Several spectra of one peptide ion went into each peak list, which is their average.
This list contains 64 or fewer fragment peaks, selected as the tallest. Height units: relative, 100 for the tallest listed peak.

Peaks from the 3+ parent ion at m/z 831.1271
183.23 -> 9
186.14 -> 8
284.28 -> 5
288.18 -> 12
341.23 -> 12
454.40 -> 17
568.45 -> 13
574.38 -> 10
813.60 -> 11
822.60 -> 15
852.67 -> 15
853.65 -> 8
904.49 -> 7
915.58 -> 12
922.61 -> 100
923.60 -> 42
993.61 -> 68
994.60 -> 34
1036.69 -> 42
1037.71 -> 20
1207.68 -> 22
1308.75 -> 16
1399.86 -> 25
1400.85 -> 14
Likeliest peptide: RALLIGGGIANFTDVATTFN(deam)GIIR
Confidence in the match: probable, 90%
Close rivals: nothing close
PTMs: deamidation on N20
Calculated monoisotopic mass: 2490.3595 Da
Order not fixed by the main ion series: R1-L4, G6-N11, A16-I22, I23-R24
Explained peaks:
183.23 -> 9 <?>
186.14 -> 8 <?>
284.28 -> 5 <b5++>
288.18 -> 12 <y2>
341.23 -> 12 <b3 or b7++>
454.40 -> 17 <b4>
568.45 -> 13 <?>
574.38 -> 10 <?>
813.60 -> 11 <?>
822.60 -> 15 <?>
852.67 -> 15 <?>
853.65 -> 8 <?>
904.49 -> 7 <?>
915.58 -> 12 <?>
922.61 -> 100 <b10 or y8>
923.60 -> 42 <?>
993.61 -> 68 <y9>
994.60 -> 34 <y9 isotope>
1036.69 -> 42 <b11>
1037.71 -> 20 <b11 isotope>
1207.68 -> 22 <y11>
1308.75 -> 16 <y12>
1399.86 -> 25 <b14>
1400.85 -> 14 <b14 isotope>

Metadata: Species sampled: Zea mays. These are HCD spectra. Fragment m/z values are accurate only to about 0.5.